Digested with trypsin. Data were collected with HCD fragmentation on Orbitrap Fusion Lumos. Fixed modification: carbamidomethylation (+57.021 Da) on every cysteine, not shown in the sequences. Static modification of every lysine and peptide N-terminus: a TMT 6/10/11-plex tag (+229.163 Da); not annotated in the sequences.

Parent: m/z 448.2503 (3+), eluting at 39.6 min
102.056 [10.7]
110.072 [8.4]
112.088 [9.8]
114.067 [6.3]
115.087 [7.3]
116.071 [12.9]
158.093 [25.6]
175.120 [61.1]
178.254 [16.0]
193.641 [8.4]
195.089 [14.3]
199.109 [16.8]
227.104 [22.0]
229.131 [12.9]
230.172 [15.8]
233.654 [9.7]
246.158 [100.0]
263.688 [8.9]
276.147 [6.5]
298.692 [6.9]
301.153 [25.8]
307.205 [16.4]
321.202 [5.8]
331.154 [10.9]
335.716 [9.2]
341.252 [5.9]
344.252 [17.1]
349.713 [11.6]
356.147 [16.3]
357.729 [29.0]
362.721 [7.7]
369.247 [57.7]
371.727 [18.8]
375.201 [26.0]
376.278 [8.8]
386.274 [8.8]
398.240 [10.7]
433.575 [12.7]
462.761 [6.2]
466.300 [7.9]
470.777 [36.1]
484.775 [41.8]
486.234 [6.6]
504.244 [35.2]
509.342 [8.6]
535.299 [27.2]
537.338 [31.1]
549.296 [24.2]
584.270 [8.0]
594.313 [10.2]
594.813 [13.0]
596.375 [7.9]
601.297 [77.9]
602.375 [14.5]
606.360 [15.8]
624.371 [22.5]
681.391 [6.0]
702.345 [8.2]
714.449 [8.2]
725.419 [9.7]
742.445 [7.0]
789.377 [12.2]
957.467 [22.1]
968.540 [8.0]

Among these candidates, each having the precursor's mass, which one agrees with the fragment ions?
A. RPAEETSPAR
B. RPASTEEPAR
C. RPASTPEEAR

Option C. The number of matched b and y ions is 7 for A, 13 for B and 17 for C.

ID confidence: 99%
Peaks accounted for: imm. E at 102.056, imm. R-NH3 at 112.088, y1-NH3 at 158.093, y1 at 175.120, b1^2 at 193.641, int TP at 199.109, int PE at 227.104, y2-NH3 at 229.131, tag ion at 230.172, b2-NH3^2 at 233.654, y2 at 246.158, y5^2 at 301.153, b4^2 at 321.202, int PEE at 356.147, b5-H2O^2 at 362.721, b5^2 at 371.727, y3 at 375.201, b1 at 386.274, b2-NH3 at 466.300, b7^2 at 484.775, y4-H2O at 486.234, y4 at 504.244, b3-NH3 at 537.338, b8^2 at 549.296, y5-NH3 at 584.270, y5 at 601.297, b4-NH3 at 624.371, y6 at 702.345, a5 at 714.449, b5-NH3 at 725.419, b5 at 742.445, y7 at 789.377, y9 at 957.467, b7 at 968.540